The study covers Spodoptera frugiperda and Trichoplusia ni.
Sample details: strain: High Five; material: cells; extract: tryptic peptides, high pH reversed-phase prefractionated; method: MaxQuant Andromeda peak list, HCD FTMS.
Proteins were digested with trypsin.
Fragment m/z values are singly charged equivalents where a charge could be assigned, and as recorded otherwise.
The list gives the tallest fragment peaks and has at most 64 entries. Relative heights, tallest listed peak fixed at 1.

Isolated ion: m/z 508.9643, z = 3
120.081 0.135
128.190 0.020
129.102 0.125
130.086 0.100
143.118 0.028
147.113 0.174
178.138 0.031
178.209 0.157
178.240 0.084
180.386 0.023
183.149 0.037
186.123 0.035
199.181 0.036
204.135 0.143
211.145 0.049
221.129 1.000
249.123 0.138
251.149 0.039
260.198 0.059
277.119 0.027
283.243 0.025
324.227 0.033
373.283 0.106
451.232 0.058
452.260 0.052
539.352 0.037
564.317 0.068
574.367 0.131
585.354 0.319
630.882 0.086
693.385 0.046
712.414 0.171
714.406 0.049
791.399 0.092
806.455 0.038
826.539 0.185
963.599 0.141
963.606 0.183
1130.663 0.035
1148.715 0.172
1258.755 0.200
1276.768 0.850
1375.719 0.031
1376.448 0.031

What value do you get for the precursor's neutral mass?
A neutral mass of 1523.871 Da follows from (m/z − 1.00728) × 3.

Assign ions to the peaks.
y(1) = 147.113; y(2) = 260.198; y(3) = 373.283; y(5) = 585.354; y(7) = 826.539; y(8) = 963.599; y(10)++ = 574.367; y(11) = 1276.768; y(12)++ = 712.414; b(2) = 249.123; y(1)-H2O = 129.102; y(1)-NH3 = 130.086; y(11)-H2O = 1258.755; a(2) = 221.129; LH internal = 251.149; FE internal = 277.119; EALH internal = 451.232; immonium F = 120.081

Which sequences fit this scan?
TFEALHLKPN(deam)LLK
Assignment confidence: 0.98